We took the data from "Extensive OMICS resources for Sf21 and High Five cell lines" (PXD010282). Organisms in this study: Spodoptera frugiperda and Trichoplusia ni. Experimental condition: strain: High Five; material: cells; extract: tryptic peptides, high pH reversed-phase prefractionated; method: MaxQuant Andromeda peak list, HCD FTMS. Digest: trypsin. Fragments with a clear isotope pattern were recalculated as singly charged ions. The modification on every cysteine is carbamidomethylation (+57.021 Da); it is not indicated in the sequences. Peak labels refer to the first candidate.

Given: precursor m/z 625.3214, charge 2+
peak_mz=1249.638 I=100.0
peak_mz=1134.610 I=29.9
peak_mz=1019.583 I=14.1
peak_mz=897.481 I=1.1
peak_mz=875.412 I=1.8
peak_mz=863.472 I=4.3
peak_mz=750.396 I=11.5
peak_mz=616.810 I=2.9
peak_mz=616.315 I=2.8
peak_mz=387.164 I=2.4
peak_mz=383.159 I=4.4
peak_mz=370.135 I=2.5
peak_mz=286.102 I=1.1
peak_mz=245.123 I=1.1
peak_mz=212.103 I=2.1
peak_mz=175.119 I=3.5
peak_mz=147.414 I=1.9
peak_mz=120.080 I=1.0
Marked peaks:
y1+ +R	175.119
y6+	750.396
y7+ +L	863.472
y8+ +R	1019.583
y9+ +D	1134.610
b3+ +DDR	387.164
b7+	875.412
y2-NH3+	245.123
b3-NH3+	370.135
p-H2O++	616.315
p-NH3++	616.810
p+	1249.638
Imm-F	120.080
Best match: DDRLPMFLSR (0.99)
Mods: none
Formula: C54H88N16O16S
Calculated monoisotopic mass: 1248.6285 Da
Precursor error: -0.2 ppm
Matched intensity: 94%
Measured neutral mass: 1248.628 Da
Order not shown by the fragments: P5-F7, L8-S9